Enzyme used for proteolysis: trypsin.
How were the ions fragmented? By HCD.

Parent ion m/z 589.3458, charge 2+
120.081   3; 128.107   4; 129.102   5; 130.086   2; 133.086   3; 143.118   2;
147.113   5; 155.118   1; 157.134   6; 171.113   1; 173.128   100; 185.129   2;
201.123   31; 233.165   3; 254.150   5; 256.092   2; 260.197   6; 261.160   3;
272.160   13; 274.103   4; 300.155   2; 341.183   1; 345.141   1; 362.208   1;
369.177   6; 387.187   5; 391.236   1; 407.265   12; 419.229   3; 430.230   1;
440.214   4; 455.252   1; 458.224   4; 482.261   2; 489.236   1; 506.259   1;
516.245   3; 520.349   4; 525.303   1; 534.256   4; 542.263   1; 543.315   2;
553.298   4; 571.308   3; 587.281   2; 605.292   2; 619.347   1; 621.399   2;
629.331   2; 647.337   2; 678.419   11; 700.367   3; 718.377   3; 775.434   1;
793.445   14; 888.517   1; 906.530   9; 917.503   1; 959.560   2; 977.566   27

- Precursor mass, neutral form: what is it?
  It comes to 1176.677 Da, via (m/z − 1.00728) × 2.

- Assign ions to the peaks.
    173.128 a2
  201.123 b2
  977.566 y9
  793.445 y7
  272.160 b3
  407.265 y3
  678.419 y6
  906.530 y8
  157.134 internal-AL-CO
  260.197 y2
  129.102 y1-H2O
  387.187 internal-LDGT
  147.113 y1
  254.150 b3-H2O
  520.349 y4
  274.103 internal-DGT
  419.229 internal-GTLF
  233.165 internal-LF-CO
  261.160 internal-LF
  120.081 immonium F
  185.129 internal-AL
  300.155 internal-ALD
  959.560 y9-H2O
  130.086 y1-NH3
  621.399 y5
  143.118 internal-VA-CO
  482.261 b5-H2O
  256.092 internal-DGT-H2O
  775.434 y7-H2O
  171.113 internal-VA
  888.517 y8-H2O
  362.208 internal-TLF

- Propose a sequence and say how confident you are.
  TVALDGTLFLK (0.99)

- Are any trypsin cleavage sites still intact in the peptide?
  There are none.

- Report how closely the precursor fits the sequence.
  Calc. m/z 589.3450, error +1.4 ppm.

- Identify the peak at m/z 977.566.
  At m/z 977.566 the ion is y9, which denotes the last 9 residues (ALDGTLFLK), charge 1+.

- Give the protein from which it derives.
  Structural maintenance of chromosomes protein 1B (SMC1B, Q8NDV3), residues 638 to 648.